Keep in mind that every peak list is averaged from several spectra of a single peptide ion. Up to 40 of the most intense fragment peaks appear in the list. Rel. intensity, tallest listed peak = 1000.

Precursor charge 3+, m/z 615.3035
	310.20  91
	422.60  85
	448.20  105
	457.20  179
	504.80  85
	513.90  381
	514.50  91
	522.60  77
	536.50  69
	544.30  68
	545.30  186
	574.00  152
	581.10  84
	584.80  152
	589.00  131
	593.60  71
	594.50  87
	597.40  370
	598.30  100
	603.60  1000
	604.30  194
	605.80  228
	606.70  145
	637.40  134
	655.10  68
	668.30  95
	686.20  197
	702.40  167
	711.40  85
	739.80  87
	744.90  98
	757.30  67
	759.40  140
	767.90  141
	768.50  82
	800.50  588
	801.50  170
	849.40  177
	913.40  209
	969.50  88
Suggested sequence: QETDPDASSLYTLLYK - fairly high, 90%
Elemental formula: C82H126N18O30
Theoretical neutral mass: 1842.8887 Da
Share of listed intensity explained: 46%
Bonds covered: 9 of 15
Species: Schizosaccharomyces pombe
Order not fixed by the main ion series: Q1-D6, Y15-K16
What each peak is: 310.20 is y2; 536.50 is y4; 800.50 is y6; 913.40 is y7; 544.30 is y9 2+; 686.20 is b6; 757.30 is b7; 422.60 is b8 2+; 522.60 is b10 2+; 604.30 is b11 2+; 655.10 is b12 2+; 711.40 is b13 2+; 767.90 is b14 2+; 668.30 is b6-H2O; 513.90 is b10-H2O 2+; 702.40 is b13-H2O 2+; 637.40 is y5 or y11 2+; 849.40 is b15 2+ or y15-H2O 2+; 801.50 is y6 isotope

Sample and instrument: The material is from Schizosaccharomyces pombe. The spectra were recorded with CID fragmentation. Low-resolution MS/MS; allow 0.5 m/z on fragment masses.